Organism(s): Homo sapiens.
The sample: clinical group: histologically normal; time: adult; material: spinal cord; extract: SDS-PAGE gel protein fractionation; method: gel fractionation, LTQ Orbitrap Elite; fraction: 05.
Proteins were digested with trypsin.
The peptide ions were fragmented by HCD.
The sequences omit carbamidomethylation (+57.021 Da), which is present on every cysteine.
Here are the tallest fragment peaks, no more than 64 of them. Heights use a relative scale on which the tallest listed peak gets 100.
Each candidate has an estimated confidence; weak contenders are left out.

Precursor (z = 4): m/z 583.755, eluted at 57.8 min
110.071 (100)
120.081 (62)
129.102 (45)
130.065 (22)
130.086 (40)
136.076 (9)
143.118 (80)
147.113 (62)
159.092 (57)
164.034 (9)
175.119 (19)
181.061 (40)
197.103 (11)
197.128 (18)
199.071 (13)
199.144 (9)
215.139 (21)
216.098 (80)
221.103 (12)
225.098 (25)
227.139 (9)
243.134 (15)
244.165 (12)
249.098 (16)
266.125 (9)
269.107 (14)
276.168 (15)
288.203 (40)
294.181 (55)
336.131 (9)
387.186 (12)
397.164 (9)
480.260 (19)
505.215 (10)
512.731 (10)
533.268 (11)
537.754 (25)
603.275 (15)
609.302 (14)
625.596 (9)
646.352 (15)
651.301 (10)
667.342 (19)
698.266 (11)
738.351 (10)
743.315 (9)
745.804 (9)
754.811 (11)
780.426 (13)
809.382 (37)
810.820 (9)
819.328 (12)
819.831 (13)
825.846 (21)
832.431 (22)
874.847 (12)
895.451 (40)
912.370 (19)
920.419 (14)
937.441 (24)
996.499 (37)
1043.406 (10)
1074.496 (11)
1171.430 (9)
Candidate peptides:
1. SQLESHSDQN(deam)MHQAEEWFK - 0.60
2. SQLESHSDQ(deam)NMHQAEEWFK - 0.40
The fragments leave the site open.
Source protein: Neurofilament medium polypeptide (NEFM, P07197)
Residues: 275-293
Taxon: Homo sapiens
Assigned peaks under the best match:
147.113  y1+
294.181  y2+
480.260  y3+
609.302  y4+
738.351  y5+
809.382  y6+
937.441  y7+
1074.496  y8+
537.754  y8++
603.275  y9++
825.846  y13++
625.596  y15+++
216.098  b2+
129.102  y1-H2O+
130.086  y1-NH3+
276.168  y2-H2O+
920.419  y7-NH3+
199.071  b2-NH3+
197.103  SH-CO internal
215.139  LE-CO internal
225.098  SH internal
243.134  LE internal
266.125  HQ internal
269.107  MH internal
397.164  MHQ internal
110.071  imm(H)
120.081  imm(F)
159.092  imm(W)